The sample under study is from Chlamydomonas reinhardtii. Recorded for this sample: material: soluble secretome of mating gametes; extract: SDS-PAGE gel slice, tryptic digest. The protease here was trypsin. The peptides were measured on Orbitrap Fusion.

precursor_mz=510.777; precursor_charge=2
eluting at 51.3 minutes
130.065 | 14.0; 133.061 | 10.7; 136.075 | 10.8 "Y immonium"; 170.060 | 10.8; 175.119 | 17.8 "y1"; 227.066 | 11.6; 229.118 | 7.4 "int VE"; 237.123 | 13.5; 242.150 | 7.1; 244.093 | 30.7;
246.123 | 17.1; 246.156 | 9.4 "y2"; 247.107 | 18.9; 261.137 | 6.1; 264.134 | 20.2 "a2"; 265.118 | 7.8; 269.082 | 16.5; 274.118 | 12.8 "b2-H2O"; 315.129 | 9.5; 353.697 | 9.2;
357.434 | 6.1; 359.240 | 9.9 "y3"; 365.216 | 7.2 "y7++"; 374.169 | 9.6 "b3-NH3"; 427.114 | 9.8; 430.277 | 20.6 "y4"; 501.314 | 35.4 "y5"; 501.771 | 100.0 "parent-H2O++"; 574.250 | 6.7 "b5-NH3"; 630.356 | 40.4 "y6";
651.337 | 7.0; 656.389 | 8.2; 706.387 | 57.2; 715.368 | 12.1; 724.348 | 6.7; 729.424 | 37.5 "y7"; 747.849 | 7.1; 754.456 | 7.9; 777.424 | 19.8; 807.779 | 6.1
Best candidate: QYVEAALAR
Estimated confidence: secure
Mods: none
Chemical formula: C45H73N13O14
Theoretical neutral mass: 1019.5400 Da
Bonds covered: 7 of 8
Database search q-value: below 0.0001
Organism: Chlamydomonas reinhardtii
Measured neutral mass: 1019.539 Da
Order not fixed by the main ion series: Q1-Y2